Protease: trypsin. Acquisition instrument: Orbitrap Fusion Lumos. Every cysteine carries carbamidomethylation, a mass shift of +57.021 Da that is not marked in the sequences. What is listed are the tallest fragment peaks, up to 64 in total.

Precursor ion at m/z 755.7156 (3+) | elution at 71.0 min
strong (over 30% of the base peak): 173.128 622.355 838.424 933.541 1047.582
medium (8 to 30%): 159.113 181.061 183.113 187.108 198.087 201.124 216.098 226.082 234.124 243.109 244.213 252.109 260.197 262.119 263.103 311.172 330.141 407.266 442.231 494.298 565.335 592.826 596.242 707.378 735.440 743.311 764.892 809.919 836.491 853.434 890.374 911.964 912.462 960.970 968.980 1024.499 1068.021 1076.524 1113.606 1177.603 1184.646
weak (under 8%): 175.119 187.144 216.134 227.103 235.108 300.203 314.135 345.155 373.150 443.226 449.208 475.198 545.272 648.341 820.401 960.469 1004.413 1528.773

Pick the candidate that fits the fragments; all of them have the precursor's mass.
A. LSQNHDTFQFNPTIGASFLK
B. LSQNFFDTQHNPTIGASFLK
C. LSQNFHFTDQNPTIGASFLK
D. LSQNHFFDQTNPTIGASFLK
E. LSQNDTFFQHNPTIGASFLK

Candidate B.

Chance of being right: 99%
Assigned peaks: 173.128 is a2; 183.113 is b2-H2O; 198.087 is SQ-H2O internal; 201.124 is b2; 216.098 is SQ internal; 234.124 is NF-CO internal; 235.108 is SF internal; 243.109 is QN internal; 252.109 is HN internal; 260.197 is y2; 262.119 is NF internal; 263.103 is FD internal; 311.172 is b3-H2O; 330.141 is SQN internal; 407.266 is y3; 443.226 is b4; 494.298 is y4; 565.335 is y5; 592.826 is y11²⁺; 622.355 is y6; 648.341 is y12-NH3²⁺; 707.378 is y13²⁺; 735.440 is y7; 764.892 is y14²⁺; 836.491 is y8; 838.424 is y15²⁺; 911.964 is y16²⁺; 912.462 is y16²⁺ isotope; 933.541 is y9; 960.469 is y17-NH3²⁺; 960.970 is y17-NH3²⁺ isotope; 968.980 is y17²⁺; 1024.499 is y18-NH3²⁺; 1047.582 is y10; 1068.021 is y19-NH3²⁺; 1076.524 is y19²⁺; 1184.646 is y11; 1528.773 is y14